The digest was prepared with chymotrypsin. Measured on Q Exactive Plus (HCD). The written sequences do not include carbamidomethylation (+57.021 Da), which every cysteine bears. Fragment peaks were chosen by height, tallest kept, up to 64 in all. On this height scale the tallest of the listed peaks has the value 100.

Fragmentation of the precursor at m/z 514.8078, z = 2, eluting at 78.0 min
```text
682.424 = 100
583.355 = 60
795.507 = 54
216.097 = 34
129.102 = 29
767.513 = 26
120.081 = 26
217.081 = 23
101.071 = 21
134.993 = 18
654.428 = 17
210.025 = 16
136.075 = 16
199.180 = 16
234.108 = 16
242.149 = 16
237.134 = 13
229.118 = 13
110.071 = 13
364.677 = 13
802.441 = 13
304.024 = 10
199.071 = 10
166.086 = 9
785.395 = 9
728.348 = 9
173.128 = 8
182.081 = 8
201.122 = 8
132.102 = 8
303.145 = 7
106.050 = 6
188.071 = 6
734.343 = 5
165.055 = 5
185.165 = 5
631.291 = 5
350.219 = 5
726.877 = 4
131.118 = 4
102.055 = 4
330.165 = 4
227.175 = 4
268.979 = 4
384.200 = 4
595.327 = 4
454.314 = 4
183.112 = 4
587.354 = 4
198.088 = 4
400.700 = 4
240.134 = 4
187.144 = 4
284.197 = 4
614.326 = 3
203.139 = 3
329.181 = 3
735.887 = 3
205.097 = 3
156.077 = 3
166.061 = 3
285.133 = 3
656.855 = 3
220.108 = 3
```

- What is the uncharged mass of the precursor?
  Evaluating 2 × (m/z − 1.00728) gives 1027.601 Da.

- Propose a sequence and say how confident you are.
  RAILEVLQS
Certainty: 0.99

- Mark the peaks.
  * 106.050 = y1
* 234.108 = y2
* 454.314 = b4
* 583.355 = b5
* 682.424 = b6
* 795.507 = b7
* 216.097 = y2-H2O
* 217.081 = y2-NH3
* 329.181 = y3-H2O
* 330.165 = y3-NH3
* 654.428 = a6
* 767.513 = a7
* 101.071 = Q immonium
* 102.055 = E immonium